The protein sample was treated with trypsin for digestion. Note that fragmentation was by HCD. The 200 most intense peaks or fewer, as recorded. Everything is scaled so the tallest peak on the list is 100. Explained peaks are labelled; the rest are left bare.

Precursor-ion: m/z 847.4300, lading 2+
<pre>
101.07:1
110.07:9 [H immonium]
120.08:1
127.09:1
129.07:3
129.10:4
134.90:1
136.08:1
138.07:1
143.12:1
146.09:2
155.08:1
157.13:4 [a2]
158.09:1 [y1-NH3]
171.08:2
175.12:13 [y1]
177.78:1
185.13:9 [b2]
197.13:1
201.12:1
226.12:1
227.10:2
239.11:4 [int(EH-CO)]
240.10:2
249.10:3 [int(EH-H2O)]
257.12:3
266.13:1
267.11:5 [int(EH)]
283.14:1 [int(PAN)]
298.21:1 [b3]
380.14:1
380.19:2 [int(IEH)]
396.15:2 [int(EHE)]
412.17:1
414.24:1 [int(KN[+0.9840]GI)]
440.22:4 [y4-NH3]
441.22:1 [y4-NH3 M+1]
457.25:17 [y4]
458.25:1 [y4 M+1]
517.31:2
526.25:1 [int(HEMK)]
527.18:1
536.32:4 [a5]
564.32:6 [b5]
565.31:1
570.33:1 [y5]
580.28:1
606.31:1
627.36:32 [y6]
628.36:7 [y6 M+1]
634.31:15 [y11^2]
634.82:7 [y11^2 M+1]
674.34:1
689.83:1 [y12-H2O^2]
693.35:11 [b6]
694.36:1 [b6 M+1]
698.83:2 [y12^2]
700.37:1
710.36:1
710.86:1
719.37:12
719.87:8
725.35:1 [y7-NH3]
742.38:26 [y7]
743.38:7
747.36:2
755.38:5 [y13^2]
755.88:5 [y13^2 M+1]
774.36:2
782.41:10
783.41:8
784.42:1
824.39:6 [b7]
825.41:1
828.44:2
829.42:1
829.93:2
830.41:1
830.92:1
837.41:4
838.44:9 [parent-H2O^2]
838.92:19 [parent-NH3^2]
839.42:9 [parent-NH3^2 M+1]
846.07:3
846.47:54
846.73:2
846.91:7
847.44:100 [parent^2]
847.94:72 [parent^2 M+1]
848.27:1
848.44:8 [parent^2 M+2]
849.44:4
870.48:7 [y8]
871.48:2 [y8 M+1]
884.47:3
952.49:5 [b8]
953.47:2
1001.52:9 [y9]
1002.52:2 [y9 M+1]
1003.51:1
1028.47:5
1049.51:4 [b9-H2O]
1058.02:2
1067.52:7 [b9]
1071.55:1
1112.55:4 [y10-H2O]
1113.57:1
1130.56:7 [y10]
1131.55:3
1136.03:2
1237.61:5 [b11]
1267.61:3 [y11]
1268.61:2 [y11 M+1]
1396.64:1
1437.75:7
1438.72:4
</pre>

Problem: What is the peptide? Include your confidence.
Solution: ALIEHEMKN[+0.9840]GIPANR [90%]

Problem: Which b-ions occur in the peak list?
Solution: b2, b3, b5, b6, b7, b8, b9 and b11.